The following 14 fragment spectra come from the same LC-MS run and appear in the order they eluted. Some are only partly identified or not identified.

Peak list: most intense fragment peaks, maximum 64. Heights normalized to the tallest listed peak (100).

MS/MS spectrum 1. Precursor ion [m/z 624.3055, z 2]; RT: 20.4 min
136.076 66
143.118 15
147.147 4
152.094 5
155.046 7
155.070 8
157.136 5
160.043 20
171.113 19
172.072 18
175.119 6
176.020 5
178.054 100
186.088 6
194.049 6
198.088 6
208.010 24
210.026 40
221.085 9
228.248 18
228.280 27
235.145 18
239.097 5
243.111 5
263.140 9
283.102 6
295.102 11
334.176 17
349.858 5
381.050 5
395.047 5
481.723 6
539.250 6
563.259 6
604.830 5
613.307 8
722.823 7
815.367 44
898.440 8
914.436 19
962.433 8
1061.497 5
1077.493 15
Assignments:
y6	613.31
y8	815.37
y9	914.44
y10	1077.49
y10²⁺	539.25
b2	171.11
b3	334.18
a2	143.12
immonium Y	136.08
Best hit: VAYVSDGSHQGK (75%)
Precursor neutral mass: 1246.596 Da

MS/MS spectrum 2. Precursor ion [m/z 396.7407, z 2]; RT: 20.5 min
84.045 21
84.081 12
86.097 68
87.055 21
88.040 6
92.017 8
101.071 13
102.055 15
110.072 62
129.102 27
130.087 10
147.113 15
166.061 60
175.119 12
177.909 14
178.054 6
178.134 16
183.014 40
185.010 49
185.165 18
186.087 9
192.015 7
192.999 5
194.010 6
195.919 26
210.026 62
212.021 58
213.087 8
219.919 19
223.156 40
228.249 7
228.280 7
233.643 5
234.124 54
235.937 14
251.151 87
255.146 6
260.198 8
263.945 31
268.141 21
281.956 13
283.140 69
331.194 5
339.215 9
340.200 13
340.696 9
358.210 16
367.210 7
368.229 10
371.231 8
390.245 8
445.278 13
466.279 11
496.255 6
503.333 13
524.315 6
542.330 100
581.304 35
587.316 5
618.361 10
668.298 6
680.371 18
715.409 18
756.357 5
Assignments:
y1	147.11
y2	260.20
y4	445.28
y5	542.33
y6²⁺	340.20
b2	251.15
y1-H2O	129.10
y1-NH3	130.09
y3-NH3	371.23
a2	223.16
int PGQ	283.14
immonium Q-NH3	84.05
immonium K-NH3	84.08
immonium L/I	86.10
immonium Q	101.07
immonium H	110.07
Best hit: LHPGQLK (75%)
Precursor neutral mass: 791.467 Da

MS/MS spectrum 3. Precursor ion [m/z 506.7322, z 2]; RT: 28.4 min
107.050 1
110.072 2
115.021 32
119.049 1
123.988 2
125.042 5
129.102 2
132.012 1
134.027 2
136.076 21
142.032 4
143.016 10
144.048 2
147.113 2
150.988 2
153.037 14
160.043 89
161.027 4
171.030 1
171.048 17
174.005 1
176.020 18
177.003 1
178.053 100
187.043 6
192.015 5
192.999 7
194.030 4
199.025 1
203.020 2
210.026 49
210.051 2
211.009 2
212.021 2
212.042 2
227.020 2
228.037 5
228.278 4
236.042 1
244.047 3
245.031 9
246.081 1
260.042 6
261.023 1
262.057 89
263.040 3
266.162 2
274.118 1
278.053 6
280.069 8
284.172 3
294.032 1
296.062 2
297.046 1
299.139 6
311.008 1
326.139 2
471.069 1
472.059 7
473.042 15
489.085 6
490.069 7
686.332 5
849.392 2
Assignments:
y1	147.11
y2	284.17
y5	686.33
y6	849.39
y1-H2O	129.10
y2-H2O	266.16
a2	299.14
immonium H	110.07
immonium Y	136.08
Best hit: YYC(+57.02)LEHK (55%)
Precursor neutral mass: 1011.450 Da

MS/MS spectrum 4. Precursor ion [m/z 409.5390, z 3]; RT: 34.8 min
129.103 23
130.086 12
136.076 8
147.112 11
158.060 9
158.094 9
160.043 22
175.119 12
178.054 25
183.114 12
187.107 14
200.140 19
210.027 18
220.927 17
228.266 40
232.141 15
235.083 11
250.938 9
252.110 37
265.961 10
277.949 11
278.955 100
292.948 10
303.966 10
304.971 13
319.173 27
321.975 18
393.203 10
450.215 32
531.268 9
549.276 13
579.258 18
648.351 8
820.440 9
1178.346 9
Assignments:
y1	175.12
y3	319.17
y4	450.22
y5	579.26
b2	252.11
b5	549.28
b6	648.35
y1-NH3	158.09
b2-NH3	235.08
b5-H2O	531.27
Best hit: NHPISVEMGSR (95%)
Elemental formula: C50H83N17O17S
Backbone bonds with an ion: 6 of 10
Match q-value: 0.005
Source protein: Cubilin-like (LOC112463092, A0A6J1QWM0)
Precursor neutral mass: 1225.595 Da

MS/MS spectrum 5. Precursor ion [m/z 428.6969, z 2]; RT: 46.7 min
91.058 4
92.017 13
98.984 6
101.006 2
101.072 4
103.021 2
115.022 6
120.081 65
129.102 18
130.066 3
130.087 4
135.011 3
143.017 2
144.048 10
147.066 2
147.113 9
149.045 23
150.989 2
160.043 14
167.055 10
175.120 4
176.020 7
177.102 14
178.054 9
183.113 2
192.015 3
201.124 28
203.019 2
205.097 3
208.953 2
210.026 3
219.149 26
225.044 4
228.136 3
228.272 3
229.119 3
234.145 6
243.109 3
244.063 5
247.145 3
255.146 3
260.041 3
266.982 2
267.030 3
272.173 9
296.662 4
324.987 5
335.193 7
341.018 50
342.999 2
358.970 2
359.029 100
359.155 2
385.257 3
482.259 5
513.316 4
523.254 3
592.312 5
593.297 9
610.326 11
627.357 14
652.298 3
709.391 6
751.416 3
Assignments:
y1	147.11
y4	523.25
y5	652.30
b2	205.10
y1-H2O	129.10
y1-NH3	130.09
y3-NH3	359.16
a2	177.10
immonium F	120.08
Best hit: GFEFNDK (35%)
Precursor neutral mass: 855.379 Da

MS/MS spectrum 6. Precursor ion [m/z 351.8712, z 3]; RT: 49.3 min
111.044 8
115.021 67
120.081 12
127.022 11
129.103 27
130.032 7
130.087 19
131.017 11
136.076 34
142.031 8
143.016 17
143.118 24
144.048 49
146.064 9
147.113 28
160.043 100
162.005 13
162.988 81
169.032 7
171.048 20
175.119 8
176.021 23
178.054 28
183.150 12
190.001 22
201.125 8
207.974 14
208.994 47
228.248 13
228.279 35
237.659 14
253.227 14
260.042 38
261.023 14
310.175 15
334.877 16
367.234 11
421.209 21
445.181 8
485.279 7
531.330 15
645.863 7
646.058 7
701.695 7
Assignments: none
Best hit: no confident match
Precursor neutral mass: 1052.592 Da

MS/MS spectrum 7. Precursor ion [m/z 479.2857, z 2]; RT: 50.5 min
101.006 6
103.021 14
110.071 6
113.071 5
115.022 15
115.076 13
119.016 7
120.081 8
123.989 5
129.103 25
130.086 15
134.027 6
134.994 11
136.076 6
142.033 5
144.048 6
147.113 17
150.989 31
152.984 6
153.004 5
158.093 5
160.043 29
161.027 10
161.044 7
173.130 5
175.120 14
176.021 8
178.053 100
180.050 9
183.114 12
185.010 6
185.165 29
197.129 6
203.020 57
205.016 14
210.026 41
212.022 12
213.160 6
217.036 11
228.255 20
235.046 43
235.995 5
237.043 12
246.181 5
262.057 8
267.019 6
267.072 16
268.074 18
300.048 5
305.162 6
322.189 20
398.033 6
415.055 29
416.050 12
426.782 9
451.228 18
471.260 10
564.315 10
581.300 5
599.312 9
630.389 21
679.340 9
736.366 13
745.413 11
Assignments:
y1	147.11
y2	246.18
y6	630.39
y7	745.41
b2	213.16
y1-H2O	129.10
y1-NH3	130.09
a2	185.17
Best hit: VLDPSVTVK (65%)
Precursor neutral mass: 956.557 Da

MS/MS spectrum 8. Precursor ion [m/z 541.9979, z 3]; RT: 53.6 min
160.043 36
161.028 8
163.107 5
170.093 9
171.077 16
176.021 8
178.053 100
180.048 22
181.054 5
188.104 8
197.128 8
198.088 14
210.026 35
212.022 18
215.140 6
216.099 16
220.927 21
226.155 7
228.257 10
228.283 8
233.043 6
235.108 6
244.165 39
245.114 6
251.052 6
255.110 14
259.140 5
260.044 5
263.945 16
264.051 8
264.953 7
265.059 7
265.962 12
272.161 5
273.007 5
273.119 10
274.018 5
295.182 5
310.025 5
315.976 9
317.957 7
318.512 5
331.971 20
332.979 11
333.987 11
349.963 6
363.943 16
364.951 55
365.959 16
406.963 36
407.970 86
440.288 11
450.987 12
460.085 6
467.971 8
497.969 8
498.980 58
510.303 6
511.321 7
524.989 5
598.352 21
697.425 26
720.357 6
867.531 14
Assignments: none
Best hit: unassigned
Precursor neutral mass: 1622.972 Da

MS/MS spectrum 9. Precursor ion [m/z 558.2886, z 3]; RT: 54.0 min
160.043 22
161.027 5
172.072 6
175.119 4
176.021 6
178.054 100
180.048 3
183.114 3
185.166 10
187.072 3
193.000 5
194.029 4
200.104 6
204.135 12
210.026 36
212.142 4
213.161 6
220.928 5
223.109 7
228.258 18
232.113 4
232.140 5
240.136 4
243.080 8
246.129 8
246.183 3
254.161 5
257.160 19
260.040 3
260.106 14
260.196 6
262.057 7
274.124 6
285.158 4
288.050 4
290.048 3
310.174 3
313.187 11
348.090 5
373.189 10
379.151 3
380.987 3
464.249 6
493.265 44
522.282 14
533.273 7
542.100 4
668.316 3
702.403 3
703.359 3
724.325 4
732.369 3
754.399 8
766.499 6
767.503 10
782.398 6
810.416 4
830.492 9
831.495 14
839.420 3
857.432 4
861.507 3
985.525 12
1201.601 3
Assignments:
y2	204.14
y4	464.25
y7	732.37
y9	985.53
y9²⁺	493.27
y11	1201.60
b2	260.11
b3	373.19
a2	232.11
Best hit: VC(+57.02)LVTDPRPGNPYGK (95%)
Elemental formula: C73H117N21O22S
Backbone bonds with an ion: 7 of 14
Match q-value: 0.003
Precursor neutral mass: 1671.844 Da

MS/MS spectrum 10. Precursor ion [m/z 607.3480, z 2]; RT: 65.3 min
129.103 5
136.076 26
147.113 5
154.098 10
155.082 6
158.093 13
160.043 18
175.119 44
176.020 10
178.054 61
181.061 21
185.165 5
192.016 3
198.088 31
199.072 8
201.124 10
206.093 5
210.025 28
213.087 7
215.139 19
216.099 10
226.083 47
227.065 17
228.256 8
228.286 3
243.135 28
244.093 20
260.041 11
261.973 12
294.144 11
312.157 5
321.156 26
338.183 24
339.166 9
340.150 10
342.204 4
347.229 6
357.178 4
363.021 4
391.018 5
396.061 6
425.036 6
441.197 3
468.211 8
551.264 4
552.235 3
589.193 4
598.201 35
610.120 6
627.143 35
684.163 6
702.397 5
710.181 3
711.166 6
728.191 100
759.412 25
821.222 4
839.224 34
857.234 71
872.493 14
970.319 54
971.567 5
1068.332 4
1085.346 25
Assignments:
y1	175.12
y6	702.40
y7	759.41
y8	872.49
y9	971.57
b2	243.14
b3	342.20
y1-NH3	158.09
a2	215.14
Best hit: ELVIGGTLQQR (50%)
Precursor neutral mass: 1212.681 Da

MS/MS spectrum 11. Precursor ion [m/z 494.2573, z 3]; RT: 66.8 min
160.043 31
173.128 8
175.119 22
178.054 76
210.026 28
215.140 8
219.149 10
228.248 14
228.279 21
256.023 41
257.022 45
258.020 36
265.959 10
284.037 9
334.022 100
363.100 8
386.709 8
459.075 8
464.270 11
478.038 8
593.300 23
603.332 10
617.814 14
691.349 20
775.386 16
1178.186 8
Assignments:
y1	175.12
y4	464.27
y5	593.30
y10²⁺	617.81
y11²⁺	691.35
b6	775.39
a2	219.15
Best hit: VFERNEIEAAFR (95%)
Elemental formula: C66H101N19O20
Backbone bonds with an ion: 6 of 11
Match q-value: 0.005
Precursor neutral mass: 1479.750 Da

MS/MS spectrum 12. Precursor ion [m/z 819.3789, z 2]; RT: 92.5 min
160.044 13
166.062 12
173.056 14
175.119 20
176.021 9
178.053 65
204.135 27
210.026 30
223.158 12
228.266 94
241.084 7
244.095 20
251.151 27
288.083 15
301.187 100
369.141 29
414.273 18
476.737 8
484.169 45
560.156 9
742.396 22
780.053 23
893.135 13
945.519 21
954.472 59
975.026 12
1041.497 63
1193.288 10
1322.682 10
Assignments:
y1	175.12
y6	742.40
y8	954.47
y9	1041.50
b2	241.08
b3	369.14
b4	484.17
Best hit: (-17.03)-QEQDISPDGSYFLR (95%)
Elemental formula: C72H104N18O26
Backbone bonds with an ion: 7 of 13
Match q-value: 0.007
Precursor neutral mass: 1636.743 Da

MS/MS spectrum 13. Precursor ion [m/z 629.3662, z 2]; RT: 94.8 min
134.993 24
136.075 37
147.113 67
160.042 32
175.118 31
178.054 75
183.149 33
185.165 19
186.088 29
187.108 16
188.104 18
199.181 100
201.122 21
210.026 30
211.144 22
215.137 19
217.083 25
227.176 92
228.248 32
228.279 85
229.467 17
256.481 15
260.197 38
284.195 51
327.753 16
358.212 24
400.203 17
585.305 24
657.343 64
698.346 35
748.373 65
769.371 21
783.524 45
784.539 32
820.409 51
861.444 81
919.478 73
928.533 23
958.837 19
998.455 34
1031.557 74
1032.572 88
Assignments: none
Best hit: no reliable match
Precursor neutral mass: 1256.718 Da

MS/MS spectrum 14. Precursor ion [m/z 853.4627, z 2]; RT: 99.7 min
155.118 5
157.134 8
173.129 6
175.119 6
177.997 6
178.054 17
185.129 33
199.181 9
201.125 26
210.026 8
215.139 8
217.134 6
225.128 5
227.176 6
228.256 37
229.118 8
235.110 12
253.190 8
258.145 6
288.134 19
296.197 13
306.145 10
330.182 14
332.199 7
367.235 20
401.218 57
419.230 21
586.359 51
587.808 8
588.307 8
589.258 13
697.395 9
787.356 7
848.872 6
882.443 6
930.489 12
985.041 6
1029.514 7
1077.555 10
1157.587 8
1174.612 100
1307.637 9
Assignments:
y5	586.36
y8	930.49
y9	1077.56
y10	1174.61
y10²⁺	587.81
b2	185.13
b3	332.20
b4	419.23
y2-NH3	258.15
y6-NH3	697.40
y10-NH3	1157.59
b4-H2O	401.22
a2	157.13
int SI-CO	173.13
int SI	201.13
int TI	215.14
int FS	235.11
int AFS-H2O	288.13
int AFS	306.15
y10²⁺ isotope	588.31
Best hit: IAFSIPFSEQPTIQK (98%)
Elemental formula: C80H124N18O23
Backbone bonds with an ion: 7 of 14
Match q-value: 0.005
Source protein: Poly(U)-specific endoribonuclease-like protein (DBV15_05487, A0A4S2KBN5)
Precursor neutral mass: 1704.911 Da

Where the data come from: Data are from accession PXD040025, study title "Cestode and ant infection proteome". Source species: Temnothorax nylanderi. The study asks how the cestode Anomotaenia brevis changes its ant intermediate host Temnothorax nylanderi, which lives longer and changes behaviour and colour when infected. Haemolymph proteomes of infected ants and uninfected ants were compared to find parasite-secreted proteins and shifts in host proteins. The proteins had been digested by trypsin. Instrument: Q Exactive HF, HCD.